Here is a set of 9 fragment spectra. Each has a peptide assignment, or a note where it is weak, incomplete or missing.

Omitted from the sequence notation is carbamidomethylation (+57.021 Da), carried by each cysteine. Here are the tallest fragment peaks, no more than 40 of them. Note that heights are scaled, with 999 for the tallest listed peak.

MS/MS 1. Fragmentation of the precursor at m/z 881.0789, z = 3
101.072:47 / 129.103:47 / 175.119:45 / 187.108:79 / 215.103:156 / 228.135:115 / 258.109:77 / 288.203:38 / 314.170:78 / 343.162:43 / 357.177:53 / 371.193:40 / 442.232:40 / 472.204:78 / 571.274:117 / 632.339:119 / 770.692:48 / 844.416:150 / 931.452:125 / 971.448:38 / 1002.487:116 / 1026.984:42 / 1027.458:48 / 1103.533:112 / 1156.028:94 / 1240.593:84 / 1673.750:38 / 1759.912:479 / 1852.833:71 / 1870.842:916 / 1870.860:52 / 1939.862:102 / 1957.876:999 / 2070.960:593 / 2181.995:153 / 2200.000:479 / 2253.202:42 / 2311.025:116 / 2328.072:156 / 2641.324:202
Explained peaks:
ion	m/z
y(1)	175.119
y(2)	288.203
y(5)	632.339
y(7)	844.416
y(8)	931.452
y(9)	1002.487
y(10)	1103.533
y(11)	1240.593
y(17)	1870.842
y(18)	1957.876
y(19)	2070.960
y(20)	2200.000
y(21)	2328.072
b(2)	215.103
b(3)	314.170
b(4)	442.232
b(5)	571.274
y(17)-H2O	1852.833
y(18)-H2O	1939.862
y(19)-H2O^2+	1026.984
y(20)-H2O	2181.995
y(21)-NH3	2311.025
y(21)-NH3^2+	1156.028
a(2)	187.108
internal-VQ	228.135
internal-QE	258.109
internal-DVQ	343.162
internal-VQE	357.177
internal-QEL	371.193
internal-DVQE	472.204
imm. Q	101.072
Ranked matches: {"VDVQELSPTSESEHTASPDSQELR": 0.99}
Mods: none
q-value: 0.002
Protein's organism: Gallus gallus

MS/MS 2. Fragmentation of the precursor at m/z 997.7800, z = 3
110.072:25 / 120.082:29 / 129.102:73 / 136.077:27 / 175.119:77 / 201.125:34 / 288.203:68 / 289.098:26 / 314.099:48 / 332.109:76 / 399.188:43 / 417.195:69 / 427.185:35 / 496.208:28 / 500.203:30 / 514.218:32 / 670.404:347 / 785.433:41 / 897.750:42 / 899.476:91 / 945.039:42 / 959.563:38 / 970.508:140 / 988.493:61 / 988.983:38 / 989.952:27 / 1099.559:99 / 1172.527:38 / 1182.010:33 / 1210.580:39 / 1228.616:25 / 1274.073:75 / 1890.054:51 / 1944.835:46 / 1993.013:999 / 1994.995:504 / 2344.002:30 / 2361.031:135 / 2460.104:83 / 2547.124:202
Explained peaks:
ion	m/z
y(1)	175.119
y(2)	288.203
y(5)	670.404
y(6)	785.433
y(7)	899.476
y(8)	970.508
y(9)	1099.559
y(16)	1944.835
y(19)	2361.031
y(20)	2460.104
y(21)	2547.124
y(21)^2+	1274.073
b(3)	332.109
y(10)-NH3	1210.580
y(19)-NH3	2344.002
b(3)-H2O	314.099
b(4)-H2O	427.185
b(5)-H2O	514.218
internal-IS	201.125
internal-CQ	289.098
internal-CQK	417.195
Ranked matches: {"ESDISVCQKPDCSEEQEANDPWVLR": 0.90}
Mods: only the fixed ones
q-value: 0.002
Protein's organism: Gallus gallus

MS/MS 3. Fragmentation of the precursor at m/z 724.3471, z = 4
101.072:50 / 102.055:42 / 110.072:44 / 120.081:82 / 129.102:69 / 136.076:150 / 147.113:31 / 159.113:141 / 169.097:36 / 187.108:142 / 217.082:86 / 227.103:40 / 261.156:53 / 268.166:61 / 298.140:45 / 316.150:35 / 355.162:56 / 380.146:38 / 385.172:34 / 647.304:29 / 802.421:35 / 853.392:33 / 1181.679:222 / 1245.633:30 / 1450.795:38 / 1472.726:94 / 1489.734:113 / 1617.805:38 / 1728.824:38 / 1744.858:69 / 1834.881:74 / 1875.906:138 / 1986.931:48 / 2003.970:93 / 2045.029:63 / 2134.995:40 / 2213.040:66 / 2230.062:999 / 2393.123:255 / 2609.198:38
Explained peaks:
ion	m/z
y(1)	147.113
y(2)	261.156
y(14)	1744.858
y(15)	1875.906
y(16)	2003.970
y(18)	2230.062
y(19)	2393.123
y(21)	2609.198
b(2)	187.108
y(1)-H2O	129.102
y(16)-NH3	1986.931
y(18)-NH3	2213.040
b(2)-H2O	169.097
b(3)-H2O	268.166
b(6)-H2O	647.304
a(2)	159.113
internal-SE	217.082
internal-PE	227.103
internal-VSE-H2O	298.140
internal-VSE	316.150
internal-PEQ	355.162
internal-SEY	380.146
imm. Q	101.072
imm. E	102.055
imm. H	110.072
imm. Y	136.076
Ranked matches: {"VSVSEYPEQMQEWYHGALKELENK": 0.90}
Mods: none
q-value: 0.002
Protein's organism: Gallus gallus

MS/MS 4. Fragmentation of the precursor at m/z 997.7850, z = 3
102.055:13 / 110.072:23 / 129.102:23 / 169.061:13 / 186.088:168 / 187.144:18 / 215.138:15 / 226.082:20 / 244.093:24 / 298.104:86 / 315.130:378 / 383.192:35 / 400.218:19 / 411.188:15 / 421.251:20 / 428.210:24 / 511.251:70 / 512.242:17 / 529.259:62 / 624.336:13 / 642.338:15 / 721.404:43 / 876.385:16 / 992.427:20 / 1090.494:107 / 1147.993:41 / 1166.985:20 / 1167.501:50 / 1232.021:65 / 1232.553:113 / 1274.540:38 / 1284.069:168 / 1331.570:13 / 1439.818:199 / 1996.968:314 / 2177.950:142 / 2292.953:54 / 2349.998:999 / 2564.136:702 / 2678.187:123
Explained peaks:
ion	m/z
y(18)	2177.950
y(19)	2292.953
y(20)	2349.998
y(22)	2564.136
b(2)	186.088
b(3)	315.130
b(4)	428.210
b(5)	529.259
b(6)	642.338
y(1)-H2O	129.102
y(20)-NH3^2+	1166.985
b(2)-NH3	169.061
b(3)-NH3	298.104
b(4)-NH3	411.188
b(5)-H2O	511.251
b(5)-NH3	512.242
b(6)-H2O	624.336
b(17)-NH3^2+	876.385
a(4)	400.218
internal-IT-CO	187.144
internal-IT	215.138
internal-NE-H2O	226.082
internal-NE	244.093
imm. E	102.055
imm. H	110.072
Ranked matches: {"ANEITLGDGELENHSSTTEELRQCCK": 0.90}
Mods: only the fixed ones
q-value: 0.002
Protein's organism: Gallus gallus

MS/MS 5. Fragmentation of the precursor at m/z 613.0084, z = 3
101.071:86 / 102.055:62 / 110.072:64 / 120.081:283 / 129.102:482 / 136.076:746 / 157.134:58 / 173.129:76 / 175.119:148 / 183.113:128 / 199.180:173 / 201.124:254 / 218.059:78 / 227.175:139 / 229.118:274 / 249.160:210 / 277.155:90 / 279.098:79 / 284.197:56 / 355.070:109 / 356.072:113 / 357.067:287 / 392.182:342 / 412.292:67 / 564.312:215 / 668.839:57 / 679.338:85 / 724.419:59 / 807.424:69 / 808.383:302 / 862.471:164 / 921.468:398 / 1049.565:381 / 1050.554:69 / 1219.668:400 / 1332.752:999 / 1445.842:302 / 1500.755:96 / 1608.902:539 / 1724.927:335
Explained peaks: no ion series assigned
Ranked matches: unknown

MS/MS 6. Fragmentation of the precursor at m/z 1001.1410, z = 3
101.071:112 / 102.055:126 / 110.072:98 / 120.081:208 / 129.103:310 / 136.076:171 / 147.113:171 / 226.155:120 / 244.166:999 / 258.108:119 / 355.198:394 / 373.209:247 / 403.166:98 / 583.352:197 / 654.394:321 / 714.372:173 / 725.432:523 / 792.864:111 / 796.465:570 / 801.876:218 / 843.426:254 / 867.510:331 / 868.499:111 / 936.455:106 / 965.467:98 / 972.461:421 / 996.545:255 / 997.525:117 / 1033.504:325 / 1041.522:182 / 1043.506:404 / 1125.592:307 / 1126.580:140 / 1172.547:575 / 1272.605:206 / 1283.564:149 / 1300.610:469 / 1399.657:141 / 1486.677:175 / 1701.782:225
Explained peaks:
ion	m/z
y(1)	147.113
y(2)	244.166
y(3)	373.209
y(6)	714.372
y(7)	843.426
y(8)	972.461
y(9)	1043.506
y(10)	1172.547
y(11)	1300.610
y(12)	1399.657
y(13)	1486.677
b(5)	583.352
b(6)	654.394
b(7)	725.432
b(8)	796.465
b(9)	867.510
b(10)	996.545
b(11)	1125.592
b(12)	1272.605
b(15)^2+	801.876
b(16)	1701.782
y(1)-H2O	129.103
y(2)-H2O	226.155
y(3)-H2O	355.198
y(11)-NH3	1283.564
b(15)-H2O^2+	792.864
internal-QE	258.108
imm. Q	101.071
imm. E	102.055
Ranked matches: {"RLEALAAAAEEM[Oxidation]ENSVQEAEENNIEPK": 0.99}
Mods: oxidation on M12
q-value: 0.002
Protein's organism: Gallus gallus

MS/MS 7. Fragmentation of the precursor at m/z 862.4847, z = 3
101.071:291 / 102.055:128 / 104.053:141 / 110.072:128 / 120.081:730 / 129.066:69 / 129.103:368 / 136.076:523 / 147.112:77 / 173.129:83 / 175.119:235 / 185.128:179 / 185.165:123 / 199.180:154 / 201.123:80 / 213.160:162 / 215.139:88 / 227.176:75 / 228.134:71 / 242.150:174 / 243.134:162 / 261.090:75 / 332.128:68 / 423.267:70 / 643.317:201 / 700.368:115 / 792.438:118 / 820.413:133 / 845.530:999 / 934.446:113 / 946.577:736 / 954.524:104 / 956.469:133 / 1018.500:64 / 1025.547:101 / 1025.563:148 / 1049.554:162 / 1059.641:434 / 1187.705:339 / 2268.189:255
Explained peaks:
ion	m/z
y(1)	175.119
y(7)	845.530
y(7)^2+	423.267
y(8)	946.577
y(9)	1059.641
y(10)	1187.705
b(8)	954.524
b(9)	1025.563
b(11)^2+	643.317
a(1)	102.055
internal-TV-CO	173.129
internal-VL-CO	185.165
internal-LL-CO	199.180
internal-TV	201.123
internal-VL	213.160
internal-LT	215.139
internal-LL	227.176
internal-QV	228.134
internal-LQ	242.150
internal-IE	243.134
internal-ME	261.090
internal-AME	332.128
imm. Q	101.071
imm. M	104.053
imm. F	120.081
Ranked matches: {"EQVKIEQVAMELQLTPFTVLLR": 0.90}
Mods: none
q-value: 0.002
Protein's organism: Gallus gallus

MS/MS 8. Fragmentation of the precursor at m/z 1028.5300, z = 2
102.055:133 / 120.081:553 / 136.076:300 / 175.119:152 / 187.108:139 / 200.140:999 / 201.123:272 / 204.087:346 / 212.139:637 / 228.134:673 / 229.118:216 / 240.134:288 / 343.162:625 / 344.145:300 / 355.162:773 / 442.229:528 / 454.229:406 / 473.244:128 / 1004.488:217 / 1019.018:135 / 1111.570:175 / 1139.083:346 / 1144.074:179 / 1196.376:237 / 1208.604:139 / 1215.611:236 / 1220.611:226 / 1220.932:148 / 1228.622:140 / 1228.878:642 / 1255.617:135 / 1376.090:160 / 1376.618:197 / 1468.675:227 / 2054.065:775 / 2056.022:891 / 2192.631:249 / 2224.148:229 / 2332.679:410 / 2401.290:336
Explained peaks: no ion series assigned
Ranked matches: unassigned

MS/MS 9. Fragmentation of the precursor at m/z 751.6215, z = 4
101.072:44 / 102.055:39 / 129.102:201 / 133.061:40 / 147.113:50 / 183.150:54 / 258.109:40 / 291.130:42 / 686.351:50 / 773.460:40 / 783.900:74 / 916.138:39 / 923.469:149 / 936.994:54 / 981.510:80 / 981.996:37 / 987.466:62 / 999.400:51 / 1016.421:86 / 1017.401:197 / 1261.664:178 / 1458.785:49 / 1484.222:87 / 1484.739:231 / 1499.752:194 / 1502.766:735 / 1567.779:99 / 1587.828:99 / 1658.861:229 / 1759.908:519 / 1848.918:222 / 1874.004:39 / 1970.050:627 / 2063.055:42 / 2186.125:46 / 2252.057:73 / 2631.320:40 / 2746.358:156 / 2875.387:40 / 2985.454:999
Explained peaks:
ion	m/z
y(1)	147.113
y(6)	773.460
y(12)	1458.785
y(13)	1587.828
y(14)	1658.861
y(15)	1759.908
y(16)^2+	936.994
y(17)	1970.050
y(19)	2186.125
y(23)	2631.320
y(24)	2746.358
y(24)^3+	916.138
y(25)	2875.387
b(2)	258.109
y(1)-H2O	129.102
b(9)-H2O	1016.421
b(9)-NH3	1017.401
a(1)	101.072
imm. E	102.055
Ranked matches: {"QEDTSEKSEPLTAEDEEALKQEQLKK": 0.90}
Mods: none
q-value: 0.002
Protein's organism: Gallus gallus

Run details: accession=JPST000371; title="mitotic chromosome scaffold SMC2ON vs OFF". The sample was obtained from Gallus gallus. Mitotic chromosome scaffolds isolated from SILAC-labelled cells with SMC2 on or off, mixed, digested and analysed by LC-MS/MS with HCD on an LTQ Orbitrap Velos. Cleaved with trypsin. MS used: LTQ Orbitrap Velos.